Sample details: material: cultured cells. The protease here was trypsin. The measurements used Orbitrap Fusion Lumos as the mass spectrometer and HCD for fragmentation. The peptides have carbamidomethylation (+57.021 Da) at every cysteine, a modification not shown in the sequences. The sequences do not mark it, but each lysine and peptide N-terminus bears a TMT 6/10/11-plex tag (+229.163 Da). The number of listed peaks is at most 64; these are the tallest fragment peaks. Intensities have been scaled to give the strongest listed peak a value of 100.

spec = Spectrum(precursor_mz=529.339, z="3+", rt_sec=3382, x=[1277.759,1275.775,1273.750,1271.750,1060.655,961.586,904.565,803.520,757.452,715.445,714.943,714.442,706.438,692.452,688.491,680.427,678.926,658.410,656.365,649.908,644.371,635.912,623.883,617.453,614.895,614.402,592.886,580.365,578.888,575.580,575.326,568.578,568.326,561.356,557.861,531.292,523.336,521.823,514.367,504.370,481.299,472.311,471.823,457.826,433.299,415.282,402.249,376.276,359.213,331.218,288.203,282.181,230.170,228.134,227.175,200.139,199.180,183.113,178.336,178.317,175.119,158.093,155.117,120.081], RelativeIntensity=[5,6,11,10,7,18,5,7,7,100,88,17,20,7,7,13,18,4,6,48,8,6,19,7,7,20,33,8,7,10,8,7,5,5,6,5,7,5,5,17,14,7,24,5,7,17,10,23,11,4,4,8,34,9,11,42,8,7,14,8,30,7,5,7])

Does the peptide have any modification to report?
No, there is none to report.

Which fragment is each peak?
175.12 = y1; 288.20 = y2; 402.25 = y3; 531.29 = y4; 644.37 = y5; 757.45 = y6; 557.86 = y7++; 614.40 = y8++; 359.21 = b1; 415.28 = b3++; 471.82 = b4++; 592.89 = b6++; 649.91 = b7++; 158.09 = y1-NH3; 331.22 = a1; 523.34 = precursor-H2O+++; 230.17 = whole tag

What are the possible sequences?
1. EIKILENLR (almost certain)

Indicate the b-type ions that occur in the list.
b1, b3, b4, b6 and b7.

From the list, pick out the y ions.
y1, y2, y3, y4, y5, y6, y7 and y8.